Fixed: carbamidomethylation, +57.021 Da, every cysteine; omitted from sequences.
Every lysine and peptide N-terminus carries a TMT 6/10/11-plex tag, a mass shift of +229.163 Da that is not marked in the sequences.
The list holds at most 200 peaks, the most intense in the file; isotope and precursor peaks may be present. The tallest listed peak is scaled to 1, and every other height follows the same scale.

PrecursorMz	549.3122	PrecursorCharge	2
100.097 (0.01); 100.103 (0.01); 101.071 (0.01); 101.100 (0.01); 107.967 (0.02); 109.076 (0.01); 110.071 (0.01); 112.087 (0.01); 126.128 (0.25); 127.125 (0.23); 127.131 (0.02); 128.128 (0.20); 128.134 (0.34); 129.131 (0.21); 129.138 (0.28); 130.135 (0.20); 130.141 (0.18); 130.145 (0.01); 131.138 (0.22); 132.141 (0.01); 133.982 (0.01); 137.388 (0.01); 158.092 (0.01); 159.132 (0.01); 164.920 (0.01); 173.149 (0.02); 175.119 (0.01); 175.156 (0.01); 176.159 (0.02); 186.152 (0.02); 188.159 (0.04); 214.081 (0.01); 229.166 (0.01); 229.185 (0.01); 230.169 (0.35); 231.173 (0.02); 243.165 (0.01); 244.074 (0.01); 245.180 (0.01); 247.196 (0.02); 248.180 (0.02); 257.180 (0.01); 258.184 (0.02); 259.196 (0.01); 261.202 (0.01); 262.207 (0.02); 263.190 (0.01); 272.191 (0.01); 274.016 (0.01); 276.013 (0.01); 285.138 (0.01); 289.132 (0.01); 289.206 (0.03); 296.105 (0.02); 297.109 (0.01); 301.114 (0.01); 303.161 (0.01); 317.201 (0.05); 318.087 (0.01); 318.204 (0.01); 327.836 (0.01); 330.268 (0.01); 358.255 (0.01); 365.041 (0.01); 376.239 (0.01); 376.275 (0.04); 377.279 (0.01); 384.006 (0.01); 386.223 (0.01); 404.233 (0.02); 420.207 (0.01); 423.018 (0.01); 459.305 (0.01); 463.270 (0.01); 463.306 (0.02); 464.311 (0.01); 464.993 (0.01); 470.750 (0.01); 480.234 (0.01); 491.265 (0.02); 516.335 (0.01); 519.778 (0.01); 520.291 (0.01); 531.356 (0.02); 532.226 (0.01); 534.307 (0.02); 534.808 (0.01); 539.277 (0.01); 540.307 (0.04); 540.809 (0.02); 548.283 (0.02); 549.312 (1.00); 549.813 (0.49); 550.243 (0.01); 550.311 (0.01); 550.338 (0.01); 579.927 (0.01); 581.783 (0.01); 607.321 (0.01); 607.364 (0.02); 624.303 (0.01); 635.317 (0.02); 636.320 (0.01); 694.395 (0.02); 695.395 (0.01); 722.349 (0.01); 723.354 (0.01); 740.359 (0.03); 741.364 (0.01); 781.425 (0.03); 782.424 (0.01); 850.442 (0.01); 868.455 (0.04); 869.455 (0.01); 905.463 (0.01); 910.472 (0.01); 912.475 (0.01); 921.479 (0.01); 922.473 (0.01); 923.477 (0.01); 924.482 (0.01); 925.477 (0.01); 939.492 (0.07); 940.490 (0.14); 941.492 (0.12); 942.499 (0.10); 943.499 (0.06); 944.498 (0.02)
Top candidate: SSSGSSK (high, 95%)
Modified residues: only the fixed ones; Calculated mass: 1096.6130 Da; Matched intensity: 79%; Cleavages seen: 5 of 6; Precursor neutral mass: 1096.610 Da
Peak labels:
precursor(2+): 549.312
precursor(2+)+i: 549.813
cleaved tag: 230.169
tag reporter: 128.134
tag reporter: 129.138
tag reporter: 126.128
tag reporter: 127.125
tag reporter: 131.138
tag reporter: 129.131
tag reporter: 128.128
tag reporter: 130.135
tag reporter: 130.141
b1: 317.201
y1: 376.275
precursor-H2O(2+): 540.307
y6: 781.425
a1: 289.206
b2: 404.233
precursor-H2O(2+)+i: 540.809
y2: 463.306
y5: 694.395
cleaved tag+i: 231.173
b3: 491.265
y4: 607.364
b5: 635.317
tag reporter: 127.131
b6: 722.349
a3: 463.270
a2: 376.239
y6+i: 782.424
a5: 607.321
tag reporter+i: 132.141
precursor(2+)+2i: 550.311
tag reporter: 130.145
b2-H2O: 386.223
b1+i: 318.204
b6+i: 723.354
b5+i: 636.320
y5+i: 695.395
y2+i: 464.311
y1+i: 377.279

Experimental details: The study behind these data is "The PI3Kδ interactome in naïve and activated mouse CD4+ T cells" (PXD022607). The sample is from Mus musculus. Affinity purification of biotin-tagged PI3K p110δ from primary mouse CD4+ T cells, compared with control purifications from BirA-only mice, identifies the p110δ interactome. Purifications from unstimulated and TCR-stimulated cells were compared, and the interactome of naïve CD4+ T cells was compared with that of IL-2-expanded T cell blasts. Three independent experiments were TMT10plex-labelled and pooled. Streptavidin pull-down of p110δ-AviTag or control from lysates; in-gel trypsin digestion; TMT10plex labelling; high-pH reversed-phase fractionation; nLC-MS/MS on Q Exactive Plus with HCD. The sample: material: CD4+ T cell blasts; extract: streptavidin affinity purification; mixed: p110δ-AviTag vs control pull-down, unstimulated vs TCR-stimulated. The digest was prepared with trypsin. Instrument and fragmentation method: Q Exactive Plus, HCD.